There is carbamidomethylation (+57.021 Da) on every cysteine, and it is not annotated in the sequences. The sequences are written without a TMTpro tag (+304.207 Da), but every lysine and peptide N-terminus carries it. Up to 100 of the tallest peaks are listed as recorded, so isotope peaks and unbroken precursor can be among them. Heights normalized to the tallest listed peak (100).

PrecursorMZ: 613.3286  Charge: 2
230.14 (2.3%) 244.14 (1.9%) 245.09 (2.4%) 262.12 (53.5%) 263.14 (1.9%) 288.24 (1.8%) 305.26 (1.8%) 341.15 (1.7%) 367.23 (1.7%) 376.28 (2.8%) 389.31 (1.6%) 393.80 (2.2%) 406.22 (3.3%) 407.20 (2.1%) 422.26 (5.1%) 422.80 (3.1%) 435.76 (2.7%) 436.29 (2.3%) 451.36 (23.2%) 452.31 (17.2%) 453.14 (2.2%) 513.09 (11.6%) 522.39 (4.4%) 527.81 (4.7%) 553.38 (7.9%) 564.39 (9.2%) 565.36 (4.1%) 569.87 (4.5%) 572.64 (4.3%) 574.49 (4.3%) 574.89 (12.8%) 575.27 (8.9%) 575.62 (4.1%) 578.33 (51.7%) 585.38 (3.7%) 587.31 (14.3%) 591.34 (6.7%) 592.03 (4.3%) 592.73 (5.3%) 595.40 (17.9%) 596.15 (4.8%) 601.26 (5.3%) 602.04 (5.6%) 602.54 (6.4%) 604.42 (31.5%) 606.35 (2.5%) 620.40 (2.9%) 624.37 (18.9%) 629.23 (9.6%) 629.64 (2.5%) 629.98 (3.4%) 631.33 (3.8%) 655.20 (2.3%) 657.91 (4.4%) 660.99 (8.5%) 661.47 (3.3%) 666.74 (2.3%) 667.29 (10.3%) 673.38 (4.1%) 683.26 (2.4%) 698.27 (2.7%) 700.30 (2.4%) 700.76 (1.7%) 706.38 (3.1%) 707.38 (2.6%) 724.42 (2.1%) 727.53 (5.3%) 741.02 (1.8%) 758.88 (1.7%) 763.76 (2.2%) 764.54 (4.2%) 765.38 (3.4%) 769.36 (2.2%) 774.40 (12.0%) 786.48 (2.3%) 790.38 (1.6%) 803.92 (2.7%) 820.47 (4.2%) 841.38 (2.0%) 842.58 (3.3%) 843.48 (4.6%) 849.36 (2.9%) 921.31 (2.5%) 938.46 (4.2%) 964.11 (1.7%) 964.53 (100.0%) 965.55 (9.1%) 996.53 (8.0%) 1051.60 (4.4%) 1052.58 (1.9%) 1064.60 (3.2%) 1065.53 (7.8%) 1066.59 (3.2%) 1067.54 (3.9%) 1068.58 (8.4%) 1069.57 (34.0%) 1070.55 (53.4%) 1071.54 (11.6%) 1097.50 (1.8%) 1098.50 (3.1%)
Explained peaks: y2 +SR 262.12, y6 673.38, y7 +T 774.40, b1 +F 452.31, b2 +T 553.38, b3 +A 624.37, b6 +PQD 964.53, b7 +S 1051.60, b3-H2O 606.35, parent-H2O++ 604.42, b1 M+1 453.14, b6 M+1 965.55, b7 M+1 1052.58
Proposed peptide: FTAPQDSR
Probability correct: 0.99
PTMs: only the fixed ones; Calculated monoisotopic mass: 1224.6423 Da; Share of listed intensity explained: 34%; Protein match: Alpha-1,2-mannosidase (KY5_6162c, A0A291QH95); Measured neutral mass: 1224.643 Da

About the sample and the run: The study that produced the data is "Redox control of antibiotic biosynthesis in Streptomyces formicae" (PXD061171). The biological material was derived from Streptomyces formicae. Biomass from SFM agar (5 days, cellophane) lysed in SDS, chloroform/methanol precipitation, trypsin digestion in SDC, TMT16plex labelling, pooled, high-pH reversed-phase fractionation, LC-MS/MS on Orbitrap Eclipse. Sample details: material: whole-cell biomass; medium: SFM agar; time: 5 days growth. The peptides come from proteins digested with trypsin. The instrument was Orbitrap Eclipse, and the fragmentation method was CID. Expect fragment mass errors of up to 0.5 m/z.